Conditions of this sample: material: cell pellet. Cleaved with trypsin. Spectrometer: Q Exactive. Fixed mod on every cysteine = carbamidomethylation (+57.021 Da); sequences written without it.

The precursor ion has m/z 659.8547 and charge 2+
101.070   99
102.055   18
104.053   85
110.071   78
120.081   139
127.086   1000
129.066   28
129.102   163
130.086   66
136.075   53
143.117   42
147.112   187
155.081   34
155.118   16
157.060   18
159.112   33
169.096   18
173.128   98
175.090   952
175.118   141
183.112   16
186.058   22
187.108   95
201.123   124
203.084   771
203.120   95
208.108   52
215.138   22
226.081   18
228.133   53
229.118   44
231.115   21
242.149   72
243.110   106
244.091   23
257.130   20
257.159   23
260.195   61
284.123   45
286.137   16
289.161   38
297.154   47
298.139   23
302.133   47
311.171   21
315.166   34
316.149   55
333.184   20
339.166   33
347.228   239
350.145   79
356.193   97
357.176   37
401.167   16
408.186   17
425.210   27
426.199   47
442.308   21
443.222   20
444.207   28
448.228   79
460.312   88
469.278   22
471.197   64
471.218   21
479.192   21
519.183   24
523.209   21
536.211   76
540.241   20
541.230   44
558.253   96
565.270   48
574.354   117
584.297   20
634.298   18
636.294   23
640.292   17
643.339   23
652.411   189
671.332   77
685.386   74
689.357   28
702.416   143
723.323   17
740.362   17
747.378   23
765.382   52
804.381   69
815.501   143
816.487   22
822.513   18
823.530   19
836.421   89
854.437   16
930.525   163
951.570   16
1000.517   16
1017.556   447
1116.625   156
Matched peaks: 101.070 Imm-Q, 104.053 Imm-M, 129.102 y1-18, 130.086 y1-17, 147.112 y1, 159.112 int(VS-28), 169.096 int(VS-18), 173.128 int(IS-28), 175.090 a2, 183.112 int(IS-18), 187.108 int(VS), 201.123 int(IS), 203.084 b2, 203.120 int(MV-28), 228.133 int(NI), 229.118 int(DI), 231.115 int(MV), 242.149 int(IQ), 243.110 int(QN), 260.195 y2, 284.123 int(VSD-18), 297.154 int(NIS-18), 298.139 int(SDI-18), 302.133 int(VSD), 315.166 int(NIS), 316.149 int(SDI), 347.228 y3, 356.193 int(IQN), 357.176 int(DIQ), 443.222 int(QNIS), 444.207 int(SDIQ), 460.312 y4, 469.278 int(IQNI), 471.218 int(DIQN), 574.354 y5, 685.386 y6-17, 702.416 y6, 815.501 y7, 930.525 y8, 1017.556 y9, 1116.625 y10
Matches:
1) AMVSDIQNISIK: confident
Precursor mass error: -1.1 ppm | Intensity explained: 61% | Source protein: Methyl-accepting transducer domain-containing protein (HMPREF9195_00142, A0AA87NV31) | Position in protein: 125-136 | Precursor neutral mass: 1317.695 Da
Probable co-eluting peptide: DGLDLDQIDASR, charge 2, m/z 659.32; its peaks: 175.118 y1, 286.137 b3, 401.167 b4, 689.357 y6, 804.381 y7